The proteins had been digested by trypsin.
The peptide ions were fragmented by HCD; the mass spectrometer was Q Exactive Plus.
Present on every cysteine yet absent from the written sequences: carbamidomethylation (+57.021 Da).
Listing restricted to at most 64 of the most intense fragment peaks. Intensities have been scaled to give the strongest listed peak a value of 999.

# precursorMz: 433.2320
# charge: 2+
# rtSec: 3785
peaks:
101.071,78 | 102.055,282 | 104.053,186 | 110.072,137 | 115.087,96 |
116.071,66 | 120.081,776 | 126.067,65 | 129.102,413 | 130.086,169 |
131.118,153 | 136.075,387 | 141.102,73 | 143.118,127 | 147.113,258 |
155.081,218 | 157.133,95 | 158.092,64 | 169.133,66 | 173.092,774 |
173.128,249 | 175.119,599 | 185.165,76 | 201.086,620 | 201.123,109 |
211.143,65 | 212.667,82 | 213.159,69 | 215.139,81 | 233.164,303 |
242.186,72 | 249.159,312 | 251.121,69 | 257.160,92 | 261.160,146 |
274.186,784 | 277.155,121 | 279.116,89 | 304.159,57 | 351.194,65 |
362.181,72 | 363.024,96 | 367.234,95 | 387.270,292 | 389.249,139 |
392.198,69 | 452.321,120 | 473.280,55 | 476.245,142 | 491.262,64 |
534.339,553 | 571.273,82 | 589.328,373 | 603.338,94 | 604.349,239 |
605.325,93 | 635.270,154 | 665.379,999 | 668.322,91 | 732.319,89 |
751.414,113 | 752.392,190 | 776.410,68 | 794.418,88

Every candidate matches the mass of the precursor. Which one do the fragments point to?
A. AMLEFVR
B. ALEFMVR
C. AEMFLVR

The peptide is AEMFLVR (C). Matches (b and y ions) = 3 for A, 3 for B and 7 for C.

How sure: firm, 99%
What each peak is:
E immonium	102.055
M immonium	104.053
F immonium	120.081
y1-NH3	158.092
a2	173.092
y1	175.119
internal-LV-CO	185.165
b2	201.086
internal-LV	213.159
internal-FL-CO	233.164
internal-MF-CO	251.121
y2-NH3	257.160
internal-FL	261.160
y2	274.186
internal-MF	279.116
y3	387.270
internal-MFL	392.198
y4	534.339
y5	665.379
y6-H2O	776.410
y6	794.418